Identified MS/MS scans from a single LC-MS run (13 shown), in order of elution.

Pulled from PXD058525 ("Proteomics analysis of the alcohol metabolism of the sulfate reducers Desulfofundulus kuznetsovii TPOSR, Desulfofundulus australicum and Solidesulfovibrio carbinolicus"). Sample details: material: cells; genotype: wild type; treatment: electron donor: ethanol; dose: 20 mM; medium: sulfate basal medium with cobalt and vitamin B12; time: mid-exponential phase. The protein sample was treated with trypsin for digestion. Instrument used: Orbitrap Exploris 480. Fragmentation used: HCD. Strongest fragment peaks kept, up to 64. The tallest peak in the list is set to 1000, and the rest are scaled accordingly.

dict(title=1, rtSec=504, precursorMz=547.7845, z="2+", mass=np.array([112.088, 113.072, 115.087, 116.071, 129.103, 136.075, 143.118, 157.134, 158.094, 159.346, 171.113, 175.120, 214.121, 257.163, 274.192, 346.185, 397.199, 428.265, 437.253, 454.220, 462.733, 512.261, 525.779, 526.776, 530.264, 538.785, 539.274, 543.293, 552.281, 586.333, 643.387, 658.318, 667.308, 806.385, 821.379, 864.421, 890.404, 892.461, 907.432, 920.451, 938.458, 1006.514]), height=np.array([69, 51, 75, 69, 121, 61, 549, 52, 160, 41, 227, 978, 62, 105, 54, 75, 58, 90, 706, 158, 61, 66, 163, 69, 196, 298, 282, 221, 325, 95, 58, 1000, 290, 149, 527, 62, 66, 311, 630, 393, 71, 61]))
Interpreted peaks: 112.088 immonium R-NH3, 136.075 immonium Y, 143.118 a2, 158.094 y1-NH3, 171.113 b2, 175.120 y1, 257.163 y2-NH3, 274.192 y2, 428.265 b4, 437.253 y3, 454.220 y7-NH3 2+, 462.733 y7 2+, 538.785 precursor-H2O 2+, 539.274 precursor-NH3 2+, 543.293 b5, 552.281 y4, 658.318 b6, 667.308 y5, 806.385 y6-NH3, 821.379 b7, 892.461 a8, 907.432 y7-NH3, 920.451 b8
Likeliest peptide: AVTRDDYVR, high, 99%
Observed mass: 1093.554 Da
Residues the ladder does not order: A1-V2, T3-R4

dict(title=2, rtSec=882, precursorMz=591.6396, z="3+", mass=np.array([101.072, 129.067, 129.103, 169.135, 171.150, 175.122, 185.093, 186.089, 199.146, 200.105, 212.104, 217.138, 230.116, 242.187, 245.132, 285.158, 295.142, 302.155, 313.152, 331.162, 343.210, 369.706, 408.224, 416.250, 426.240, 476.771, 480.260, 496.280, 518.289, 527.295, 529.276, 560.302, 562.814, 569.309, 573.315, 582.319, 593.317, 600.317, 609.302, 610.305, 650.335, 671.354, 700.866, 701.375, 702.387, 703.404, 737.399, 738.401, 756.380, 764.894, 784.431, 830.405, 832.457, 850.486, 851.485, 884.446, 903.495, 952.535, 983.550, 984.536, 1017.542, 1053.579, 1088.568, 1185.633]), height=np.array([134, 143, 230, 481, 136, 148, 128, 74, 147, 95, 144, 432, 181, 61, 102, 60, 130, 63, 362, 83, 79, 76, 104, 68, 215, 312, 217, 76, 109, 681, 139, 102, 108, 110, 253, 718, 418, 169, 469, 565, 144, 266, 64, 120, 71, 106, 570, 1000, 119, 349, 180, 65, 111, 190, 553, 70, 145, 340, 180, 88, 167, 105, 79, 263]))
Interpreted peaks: 129.103 y1-H2O, 217.138 a2, 245.132 b2, 302.155 b3, 343.210 y6-H2O 2+, 408.224 y7-NH3 2+, 593.317 y11 2+, 650.335 y12 2+, 700.866 y13 2+, 703.404 y6, 756.380 b8, 764.894 y15 2+, 830.405 y16 2+, 832.457 y7, 903.495 y8, 1017.542 y9, 1088.568 y10, 1185.633 y11
Likeliest peptide: LMGATNPANAEEGTIRK, high, 99%
Observed mass: 1771.897 Da
Residues the ladder does not order: E12-K17
Likely interfering peptide: GATTLKEFASR, 2+, precursor 590.82. Ions: 129.067 b2, 175.122 y1, 230.116 b3, 331.162 b4, 480.260 y4, 609.302 y5, 737.399 y6, 850.486 y7

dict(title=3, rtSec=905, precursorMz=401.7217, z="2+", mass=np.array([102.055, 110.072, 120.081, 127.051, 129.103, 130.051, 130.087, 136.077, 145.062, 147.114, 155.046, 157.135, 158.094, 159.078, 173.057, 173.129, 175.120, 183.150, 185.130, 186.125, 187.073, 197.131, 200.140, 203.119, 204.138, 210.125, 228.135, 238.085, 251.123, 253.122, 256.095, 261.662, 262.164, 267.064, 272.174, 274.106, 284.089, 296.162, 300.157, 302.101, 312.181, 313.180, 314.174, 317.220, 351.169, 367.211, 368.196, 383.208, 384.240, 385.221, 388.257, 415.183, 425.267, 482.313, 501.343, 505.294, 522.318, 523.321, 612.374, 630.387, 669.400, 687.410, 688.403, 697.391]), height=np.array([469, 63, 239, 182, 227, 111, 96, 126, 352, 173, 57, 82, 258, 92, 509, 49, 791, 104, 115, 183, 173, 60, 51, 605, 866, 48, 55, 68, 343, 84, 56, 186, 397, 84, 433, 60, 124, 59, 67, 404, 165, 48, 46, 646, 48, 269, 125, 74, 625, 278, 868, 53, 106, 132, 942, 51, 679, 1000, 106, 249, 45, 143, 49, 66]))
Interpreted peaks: 102.055 immonium E, 129.103 y1-H2O, 130.087 y1-NH3, 145.062 a2, 147.114 y1, 155.046 b2-H2O, 173.057 b2, 186.125 y2-H2O, 204.138 y2, 274.106 a3, 284.089 b3-H2O, 296.162 internal ELA-H2O, 300.157 internal GEL, 302.101 b3, 314.174 internal ELA, 317.220 y3, 388.257 y4, 415.183 b4, 501.343 y5, 612.374 y6-H2O, 630.387 y6, 669.400 y7-H2O, 687.410 y7
Likeliest peptide: DGELALGK, high, 99%
Observed mass: 801.429 Da
Residues the ladder does not order: none

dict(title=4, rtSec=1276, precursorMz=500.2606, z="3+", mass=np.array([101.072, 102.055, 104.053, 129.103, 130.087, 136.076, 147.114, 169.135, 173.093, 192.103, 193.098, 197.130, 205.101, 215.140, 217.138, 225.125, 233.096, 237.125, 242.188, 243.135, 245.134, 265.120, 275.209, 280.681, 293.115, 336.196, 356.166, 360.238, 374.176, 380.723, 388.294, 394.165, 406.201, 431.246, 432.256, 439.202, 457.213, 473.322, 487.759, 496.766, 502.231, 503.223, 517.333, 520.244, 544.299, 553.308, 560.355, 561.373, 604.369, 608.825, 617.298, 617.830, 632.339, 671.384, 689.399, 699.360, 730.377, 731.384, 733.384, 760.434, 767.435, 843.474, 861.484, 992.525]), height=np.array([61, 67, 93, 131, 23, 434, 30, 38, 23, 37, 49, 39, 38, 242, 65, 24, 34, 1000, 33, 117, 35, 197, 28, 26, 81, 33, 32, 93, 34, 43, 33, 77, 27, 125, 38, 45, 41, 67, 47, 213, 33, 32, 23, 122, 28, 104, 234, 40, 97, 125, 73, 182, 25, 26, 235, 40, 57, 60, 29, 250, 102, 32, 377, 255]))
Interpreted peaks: 102.055 immonium E, 104.053 immonium M, 129.103 y1-H2O, 130.087 y1-NH3, 136.076 immonium Y, 147.114 y1, 173.093 internal TA, 205.101 internal MT-CO, 215.140 internal EI-CO, 217.138 internal IM-CO, 225.125 internal EI-H2O, 233.096 internal MT, 237.125 a2, 243.135 internal EI, 245.134 internal IM, 265.120 b2, 280.681 y5 2+, 293.115 internal YE, 336.196 y6-H2O 2+, 356.166 internal EIM-H2O, 360.238 y3, 374.176 internal EIM, 380.723 y7 2+, 394.165 b3, 406.201 internal YEI, 431.246 y8 2+, 473.322 y4, 487.759 y9-H2O 2+, 496.766 y9 2+, 544.299 y10-H2O 2+, 553.308 y10 2+, 560.355 y5, 608.825 y11-H2O 2+, 617.830 y11 2+, 671.384 y6-H2O, 689.399 y6, 699.360 y12 2+, 760.434 y7, 843.474 y8-H2O, 861.484 y8, 992.525 y9
Likeliest peptide: TYEIMTAESIGRK, high, 99%
Observed mass: 1497.760 Da
Residues the ladder does not order: G11-R12
Likely interfering peptide: KDFEPLYSELKK, 3+, precursor 499.61. Ions: 275.209 y2, 388.294 y3, 520.244 b4, 604.369 y5, 617.298 b5, 730.377 b6, 767.435 y6

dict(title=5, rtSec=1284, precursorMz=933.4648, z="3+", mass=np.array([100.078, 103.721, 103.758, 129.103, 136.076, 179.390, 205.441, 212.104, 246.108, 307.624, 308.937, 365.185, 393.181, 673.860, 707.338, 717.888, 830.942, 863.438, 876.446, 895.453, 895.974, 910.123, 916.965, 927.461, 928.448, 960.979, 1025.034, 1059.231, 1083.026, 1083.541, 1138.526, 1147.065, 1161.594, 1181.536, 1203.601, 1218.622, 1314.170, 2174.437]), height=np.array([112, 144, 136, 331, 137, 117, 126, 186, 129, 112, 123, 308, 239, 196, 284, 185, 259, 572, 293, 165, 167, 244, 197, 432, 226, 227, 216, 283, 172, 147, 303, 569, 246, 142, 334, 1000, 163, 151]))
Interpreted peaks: 136.076 immonium Y, 212.104 b3-H2O, 365.185 a4, 393.181 b4, 673.860 y14 2+, 707.338 y6, 830.942 y17 2+, 863.438 y8, 895.453 y18 2+, 927.461 precursor-H2O 3+, 960.979 y19 2+, 1025.034 y20 2+, 1138.526 b10, 1147.065 y22 2+, 1161.594 y12, 1203.601 y23 2+, 1218.622 y13
Likeliest peptide: ATGYIEDKMEINSKGGGALGVSQSETR, fairly high, 90%
Observed mass: 2797.373 Da
Residues the ladder does not order: A1-Y4, E6-D7, I11-S13, G16-L19, G20-V21, S22-R27

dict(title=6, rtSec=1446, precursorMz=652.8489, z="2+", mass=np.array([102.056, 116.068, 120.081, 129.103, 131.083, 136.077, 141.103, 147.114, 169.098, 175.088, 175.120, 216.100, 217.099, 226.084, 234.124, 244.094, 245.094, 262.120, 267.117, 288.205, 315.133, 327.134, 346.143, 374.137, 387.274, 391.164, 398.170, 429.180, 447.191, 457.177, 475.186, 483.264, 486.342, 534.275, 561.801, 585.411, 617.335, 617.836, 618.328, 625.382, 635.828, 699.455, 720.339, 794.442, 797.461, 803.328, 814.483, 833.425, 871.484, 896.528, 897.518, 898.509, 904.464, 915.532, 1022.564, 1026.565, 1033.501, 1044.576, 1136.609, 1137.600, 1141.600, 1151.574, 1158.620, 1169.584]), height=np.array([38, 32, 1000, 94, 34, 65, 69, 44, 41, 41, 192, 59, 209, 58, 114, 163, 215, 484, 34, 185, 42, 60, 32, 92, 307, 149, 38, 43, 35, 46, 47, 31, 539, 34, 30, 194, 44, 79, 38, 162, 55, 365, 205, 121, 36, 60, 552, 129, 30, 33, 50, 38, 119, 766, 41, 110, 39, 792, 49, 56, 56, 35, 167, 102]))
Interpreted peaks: 129.103 y1-H2O, 136.077 immonium Y, 141.103 a2, 147.114 y1, 169.098 b2, 398.170 b4, 617.335 y12 2+, 794.442 y8, 1022.564 y10, 1136.609 y11
Likeliest peptide: APNDLGYAAATLK, fairly high, 90%
Observed mass: 1303.683 Da
Residues the ladder does not order: G6-L12
Likely interfering peptide: SANEALGEDLMR, 2+, precursor 653.31. Ions: 175.120 y1, 534.275 y4, 720.339 y6, 833.425 y7, 904.464 y8, 1033.501 y9

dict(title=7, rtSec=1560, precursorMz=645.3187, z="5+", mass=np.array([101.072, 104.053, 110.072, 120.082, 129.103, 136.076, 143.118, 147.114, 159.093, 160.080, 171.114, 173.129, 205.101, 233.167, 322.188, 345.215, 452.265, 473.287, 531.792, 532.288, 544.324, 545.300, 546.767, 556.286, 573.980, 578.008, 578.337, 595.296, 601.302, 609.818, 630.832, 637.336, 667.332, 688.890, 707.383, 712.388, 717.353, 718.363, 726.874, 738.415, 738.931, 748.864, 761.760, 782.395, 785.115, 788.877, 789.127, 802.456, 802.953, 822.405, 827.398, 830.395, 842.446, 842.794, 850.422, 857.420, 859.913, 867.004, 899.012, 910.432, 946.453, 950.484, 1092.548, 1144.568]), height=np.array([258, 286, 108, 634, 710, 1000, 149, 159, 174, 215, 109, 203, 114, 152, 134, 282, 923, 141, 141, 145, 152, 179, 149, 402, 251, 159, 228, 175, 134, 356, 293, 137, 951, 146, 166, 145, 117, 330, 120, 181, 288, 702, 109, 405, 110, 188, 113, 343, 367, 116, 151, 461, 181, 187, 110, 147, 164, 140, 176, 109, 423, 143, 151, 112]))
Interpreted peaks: 101.072 immonium Q, 110.072 immonium H, 120.082 immonium F, 136.076 immonium Y, 233.167 a2, 322.188 y2, 452.265 y7 2+, 545.300 y9 2+, 546.767 b10 2+, 595.296 b11 2+, 601.302 y10-NH3 2+, 609.818 y10 2+, 667.332 y11 2+, 718.363 b13 2+, 748.864 y12 2+, 782.395 b14 2+, 830.395 y13 2+
Likeliest peptide: IFGVQSHHADPVFQYYDEADPAKREFR, fairly high, 90%
Observed mass: 3221.557 Da
Residues the ladder does not order: I1-D10, V12-F13, A19-D20, P21-E25, F26-R27

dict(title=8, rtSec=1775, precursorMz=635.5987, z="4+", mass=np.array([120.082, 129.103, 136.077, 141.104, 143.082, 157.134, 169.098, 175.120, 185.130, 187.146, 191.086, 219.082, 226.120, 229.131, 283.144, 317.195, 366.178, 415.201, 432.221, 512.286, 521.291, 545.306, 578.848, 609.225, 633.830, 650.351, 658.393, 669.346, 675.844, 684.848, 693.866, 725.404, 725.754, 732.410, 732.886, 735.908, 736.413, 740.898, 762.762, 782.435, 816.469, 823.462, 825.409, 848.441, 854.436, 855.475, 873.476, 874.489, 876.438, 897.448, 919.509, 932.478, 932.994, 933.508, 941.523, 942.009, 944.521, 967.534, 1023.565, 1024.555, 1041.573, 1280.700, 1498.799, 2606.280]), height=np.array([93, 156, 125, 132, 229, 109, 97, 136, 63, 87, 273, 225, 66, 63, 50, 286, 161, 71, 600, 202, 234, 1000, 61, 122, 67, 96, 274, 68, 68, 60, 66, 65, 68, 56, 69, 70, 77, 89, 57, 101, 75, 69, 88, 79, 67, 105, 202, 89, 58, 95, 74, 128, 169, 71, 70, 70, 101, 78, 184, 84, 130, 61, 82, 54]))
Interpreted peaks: 141.104 internal PA-CO, 143.082 internal AA, 169.098 internal PA, 175.120 y1, 191.086 a2, 219.082 b2, 226.120 internal PAG, 229.131 y2-NH3, 283.144 internal PAGG, 317.195 y3, 366.178 internal HID, 415.201 b4-H2O, 432.221 y4, 512.286 y11-H2O 2+, 521.291 y11 2+, 545.306 y5, 633.830 b12-H2O 2+, 658.393 y6, 669.346 b6, 684.848 b13-NH3 2+, 740.898 b14-H2O 2+, 782.435 b7, 816.469 y8, 855.475 y9-H2O, 873.476 y9, 897.448 b8, 932.478 b19-H2O 2+, 932.994 b19-NH3 2+, 944.521 y10, 1023.565 y11-H2O, 1024.555 y11-NH3, 1041.573 y11, 1498.799 b14
Likeliest peptide: SMLTVHIDGKTTTIPAGGTILDAAR, high, 99%
Observed mass: 2538.366 Da
Residues the ladder does not order: S1-M2, L3-H6, G9-I14, G18-T19

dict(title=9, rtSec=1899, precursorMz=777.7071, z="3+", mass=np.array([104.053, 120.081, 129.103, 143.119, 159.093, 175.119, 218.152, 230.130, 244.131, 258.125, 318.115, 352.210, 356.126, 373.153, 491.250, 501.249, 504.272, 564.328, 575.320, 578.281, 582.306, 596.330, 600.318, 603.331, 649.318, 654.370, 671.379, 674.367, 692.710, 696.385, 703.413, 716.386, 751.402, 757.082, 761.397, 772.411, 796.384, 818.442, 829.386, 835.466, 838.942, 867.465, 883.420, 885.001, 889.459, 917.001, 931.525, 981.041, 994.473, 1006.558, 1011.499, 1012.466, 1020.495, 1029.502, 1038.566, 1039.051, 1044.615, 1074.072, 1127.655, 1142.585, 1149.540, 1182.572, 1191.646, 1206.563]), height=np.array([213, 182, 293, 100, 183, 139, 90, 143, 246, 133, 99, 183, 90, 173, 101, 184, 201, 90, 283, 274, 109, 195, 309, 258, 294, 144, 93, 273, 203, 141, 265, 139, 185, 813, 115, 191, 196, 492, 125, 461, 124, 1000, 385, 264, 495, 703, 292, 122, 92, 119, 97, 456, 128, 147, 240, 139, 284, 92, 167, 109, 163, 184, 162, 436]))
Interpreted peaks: 104.053 immonium M, 120.081 immonium F, 129.103 y1-H2O, 218.152 y2, 318.115 internal MEG, 491.250 y5, 578.281 y6, 603.331 b5, 649.318 y7, 674.367 b6, 761.397 b7, 796.384 y8, 829.386 y16 2+, 883.420 y9, 889.459 b8, 1012.466 y10, 1020.495 b9, 1149.540 b10, 1182.572 y12, 1206.563 b11
Likeliest peptide: RAEFVASQMEGIESFASSADAK, high, 99%
Observed mass: 2330.099 Da
Residues the ladder does not order: R1-V5, S18-D20, A21-K22
Likely interfering peptide: WADKVGGDISIM[Oxidation]LLDKASLER, 3+, precursor 778.42. Ions: 175.119 y1, 258.125 b2, 373.153 b3, 501.249 b4, 575.320 y5, 600.318 b5, 703.413 y6, 818.442 y7, 931.525 y8, 1029.502 b10, 1044.615 y9, 1142.585 b11, 1191.646 y10

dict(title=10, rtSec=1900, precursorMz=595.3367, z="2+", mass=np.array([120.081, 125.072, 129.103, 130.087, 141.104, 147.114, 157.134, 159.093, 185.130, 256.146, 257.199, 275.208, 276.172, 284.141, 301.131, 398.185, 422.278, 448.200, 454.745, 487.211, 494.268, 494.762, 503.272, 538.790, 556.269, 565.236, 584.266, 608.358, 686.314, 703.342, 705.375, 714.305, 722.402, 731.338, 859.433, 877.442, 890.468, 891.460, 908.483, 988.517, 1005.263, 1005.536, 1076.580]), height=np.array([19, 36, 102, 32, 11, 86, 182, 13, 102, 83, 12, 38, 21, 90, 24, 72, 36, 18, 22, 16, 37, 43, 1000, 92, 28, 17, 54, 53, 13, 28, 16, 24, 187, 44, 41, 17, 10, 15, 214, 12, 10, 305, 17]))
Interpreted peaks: 120.081 immonium F, 129.103 y1-H2O, 130.087 y1-NH3, 147.114 y1, 157.134 a2, 159.093 immonium W, 185.130 b2, 256.146 internal PW-CO, 257.199 y2-H2O, 275.208 y2, 276.172 internal FK, 284.141 internal PW, 301.131 internal WN, 398.185 internal PWN, 422.278 y3, 448.200 internal NWF, 454.745 y6 2+, 487.211 internal WNW, 494.762 y7-NH3 2+, 503.272 y7 2+, 538.790 y8 2+, 584.266 internal PWNW, 608.358 y4, 705.375 y5-NH3, 722.402 y5, 731.338 internal PWNWF, 859.433 internal PWNWFK, 891.460 y6-NH3, 908.483 y6, 988.517 y7-NH3, 1005.536 y7, 1076.580 y8
Likeliest peptide: LAPWNWFKK, fairly high, 90%
Observed mass: 1188.659 Da
Residues the ladder does not order: none

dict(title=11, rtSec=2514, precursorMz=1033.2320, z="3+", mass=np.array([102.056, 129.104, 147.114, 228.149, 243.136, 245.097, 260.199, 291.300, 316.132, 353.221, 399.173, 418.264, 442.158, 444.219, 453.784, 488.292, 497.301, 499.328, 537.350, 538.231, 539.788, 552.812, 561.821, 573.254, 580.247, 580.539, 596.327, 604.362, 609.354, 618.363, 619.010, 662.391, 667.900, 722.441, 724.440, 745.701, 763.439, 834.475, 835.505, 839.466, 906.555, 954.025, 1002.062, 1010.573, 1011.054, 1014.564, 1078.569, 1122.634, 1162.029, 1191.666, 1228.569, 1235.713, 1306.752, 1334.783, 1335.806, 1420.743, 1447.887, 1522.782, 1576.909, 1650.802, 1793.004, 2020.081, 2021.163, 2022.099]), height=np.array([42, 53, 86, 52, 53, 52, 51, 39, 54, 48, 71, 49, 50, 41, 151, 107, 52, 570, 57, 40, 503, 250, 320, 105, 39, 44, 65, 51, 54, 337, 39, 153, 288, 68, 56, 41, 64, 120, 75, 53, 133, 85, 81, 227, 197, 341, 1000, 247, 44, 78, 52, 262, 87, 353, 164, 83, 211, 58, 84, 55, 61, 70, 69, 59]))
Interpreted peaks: 102.056 immonium E, 129.104 y1-H2O, 147.114 y1, 228.149 b2, 243.136 internal EI, 245.097 internal PM[Oxidation], 260.199 y2, 316.132 internal PM[Oxidation]A, 353.221 internal PAAI, 418.264 b8 2+, 453.784 b9 2+, 488.292 b10-H2O 2+, 497.301 b10 2+, 499.328 y5, 537.350 b5, 539.788 y10 2+, 552.812 b11-H2O 2+, 561.821 b11 2+, 580.247 internal PM[Oxidation]ATY, 596.327 y11 2+, 609.354 b12-H2O 2+, 618.363 b12 2+, 662.391 y6, 667.900 b13 2+, 722.441 b7, 724.440 b14 2+, 763.439 y7, 834.475 y8, 835.505 b8, 906.555 b9, 954.025 b18 2+, 1002.062 b19-NH3 2+, 1010.573 b19 2+, 1014.564 y10-CH4SO, 1078.569 y10, 1122.634 b11, 1191.666 y11, 1235.713 b12, 1334.783 b13, 1420.743 y13, 1447.887 b14, 1576.909 b15, 1650.802 y15, 1793.004 b17, 2020.081 b19
Likeliest peptide: ARPIVANLASEIVIETDNLPM[Oxidation]ATYPAAIK, high, 99%
Observed mass: 3096.674 Da
Residues the ladder does not order: A1-R2, P3-V5, A6-N7, P20-M21, P25-A27

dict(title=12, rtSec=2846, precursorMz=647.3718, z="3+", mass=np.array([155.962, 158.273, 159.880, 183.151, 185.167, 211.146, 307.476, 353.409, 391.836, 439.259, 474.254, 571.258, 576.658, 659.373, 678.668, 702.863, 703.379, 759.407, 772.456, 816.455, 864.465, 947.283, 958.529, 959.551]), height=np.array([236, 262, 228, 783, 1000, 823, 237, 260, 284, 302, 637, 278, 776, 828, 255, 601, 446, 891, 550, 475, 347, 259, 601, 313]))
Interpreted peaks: 183.151 internal IP-CO, 185.167 a2, 211.146 internal IP, 439.259 internal PLID, 474.254 y4, 659.373 y6, 702.863 y12 2+, 759.407 y13 2+, 772.456 y7, 864.465 y15 2+, 958.529 y8
Likeliest peptide: VIPLIDLSMWLGKPMAR, fairly high, 90%
Observed mass: 1939.094 Da
Residues the ladder does not order: V1-I2, P3-L4, D6-M9, G12-K13, P14-R17

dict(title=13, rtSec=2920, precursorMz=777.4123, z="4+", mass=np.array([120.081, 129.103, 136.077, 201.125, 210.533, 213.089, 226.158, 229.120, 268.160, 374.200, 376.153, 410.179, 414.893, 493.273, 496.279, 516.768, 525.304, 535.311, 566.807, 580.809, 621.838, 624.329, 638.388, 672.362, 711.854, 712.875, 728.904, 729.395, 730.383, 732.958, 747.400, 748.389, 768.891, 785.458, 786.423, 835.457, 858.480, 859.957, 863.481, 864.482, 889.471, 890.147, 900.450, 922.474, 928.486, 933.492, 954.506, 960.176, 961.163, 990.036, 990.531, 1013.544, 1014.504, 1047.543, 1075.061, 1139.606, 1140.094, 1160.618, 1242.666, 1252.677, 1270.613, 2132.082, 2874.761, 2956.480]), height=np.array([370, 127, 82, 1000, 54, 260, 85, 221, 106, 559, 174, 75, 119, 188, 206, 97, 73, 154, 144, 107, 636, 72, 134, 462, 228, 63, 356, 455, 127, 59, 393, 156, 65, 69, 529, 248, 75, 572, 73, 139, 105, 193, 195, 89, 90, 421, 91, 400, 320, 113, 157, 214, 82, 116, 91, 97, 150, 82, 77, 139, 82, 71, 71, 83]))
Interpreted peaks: 120.081 immonium F, 136.077 immonium Y, 201.125 a2, 213.089 internal PD, 226.158 internal PK, 229.120 b2, 268.160 y4 2+, 374.200 y6 2+, 376.153 internal PDY, 414.893 y11 3+, 496.279 internal PLLGD, 516.768 y9 2+, 525.304 internal PKEGI, 535.311 y4, 621.838 y11 2+, 638.388 internal PKEGIL, 672.362 y12 2+, 728.904 y13 2+, 729.395 y6-H2O, 747.400 y6, 786.423 y14 2+, 859.957 y15 2+, 889.471 y23 3+, 933.492 y16 2+, 960.176 y25 3+, 990.036 y17 2+, 990.531 y17 2+ M+1, 1014.504 y9-H2O, 1139.606 y20 2+, 1242.666 y11
Likeliest peptide: DIPDYPKEGILFFDITPLLGDPDGFRR, fairly high, 90%
Observed mass: 3105.620 Da
Residues the ladder does not order: D1-I2, P3-D4, Y5-K7, E8-I10, P17-L18, L19-D21, P22-D23, G24-R27